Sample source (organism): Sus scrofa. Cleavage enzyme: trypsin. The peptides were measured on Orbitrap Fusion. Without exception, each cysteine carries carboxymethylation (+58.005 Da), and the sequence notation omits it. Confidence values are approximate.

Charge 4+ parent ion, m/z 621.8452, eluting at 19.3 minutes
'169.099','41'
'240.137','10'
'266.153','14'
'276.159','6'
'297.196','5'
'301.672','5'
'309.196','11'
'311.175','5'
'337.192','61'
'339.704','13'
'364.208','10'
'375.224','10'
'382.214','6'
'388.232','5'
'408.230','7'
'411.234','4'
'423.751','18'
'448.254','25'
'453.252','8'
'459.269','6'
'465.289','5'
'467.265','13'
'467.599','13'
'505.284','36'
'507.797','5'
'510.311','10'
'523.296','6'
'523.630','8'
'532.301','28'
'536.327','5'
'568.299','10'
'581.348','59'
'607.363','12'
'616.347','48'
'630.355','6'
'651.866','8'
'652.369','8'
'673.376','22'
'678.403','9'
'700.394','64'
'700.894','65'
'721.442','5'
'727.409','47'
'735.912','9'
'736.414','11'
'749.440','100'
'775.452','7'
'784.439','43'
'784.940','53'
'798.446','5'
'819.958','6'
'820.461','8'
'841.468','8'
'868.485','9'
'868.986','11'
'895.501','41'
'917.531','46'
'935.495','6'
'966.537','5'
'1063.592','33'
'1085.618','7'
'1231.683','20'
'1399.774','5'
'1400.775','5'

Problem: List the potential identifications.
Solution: KPAAAAAPAPAPAPAPAPAPAPPKEEK (confidence 0.99)

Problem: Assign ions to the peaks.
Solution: 749.440 -> b9 | 700.894 -> y14^2 M+1 | 700.394 -> y14^2 | 337.192 -> APAP internal | 581.348 -> b7 | 784.940 -> y16^2 M+1 | 616.347 -> y12^2 | 727.409 -> y6 | 917.531 -> b11 | 784.439 -> y16^2 | 895.501 -> y8 | 169.099 -> PA internal | 505.284 -> PAPAPA internal | 1063.592 -> y10 | 532.301 -> y10^2 | 448.254 -> y8^2 | 1231.683 -> y12 | 423.751 -> b10^2 | 266.153 -> PAP internal | 339.704 -> b8^2 | 467.599 -> y14^3 M+1 | 467.265 -> y14^3 | 736.414 -> y15^2 M+1 | 868.986 -> y18^2 M+1 | 510.311 -> b6 | 364.208 -> y6^2 | 375.224 -> b9^2 | 240.137 -> PAA internal | 678.403 -> b8 | 868.485 -> y18^2 | 735.912 -> y15^2 | 453.252 -> PAAAAA internal | 820.461 -> y17^2 M+1 | 523.630 -> y16^3 M+1 | 652.369 -> y13^2 M+1 | 651.866 -> y13^2 | 1085.618 -> b13 | 459.269 -> b11^2 | 523.296 -> y16^3 | 382.214 -> PAAAA internal | 819.958 -> y17^2 | 276.159 -> y2 | 630.355 -> y5 | 966.537 -> y9 | 721.442 -> a9 | 507.797 -> b12^2 | 297.196 -> b3 | 311.175 -> PAAA internal | 1400.775 -> y14 M+1 | 798.446 -> y7 | 1399.774 -> y14 | 411.234 -> y12^3

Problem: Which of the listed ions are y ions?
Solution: y2, y5, y6, y7, y8, y9, y10, y12, y13, y14, y15, y16, y17 and y18.

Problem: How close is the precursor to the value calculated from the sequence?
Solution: Error -0.8 ppm vs. calculated m/z 621.8457.

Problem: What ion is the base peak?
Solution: Ion: b9. m/z: 749.440. Corresponds to the first 9 residues (KPAAAAAPA), charge 1+.

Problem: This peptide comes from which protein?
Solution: Myosin light chain 1/3, skeletal muscle isoform (A0A8D1JT38), residues 9 to 35 (other genes whose proteins hold it: 4).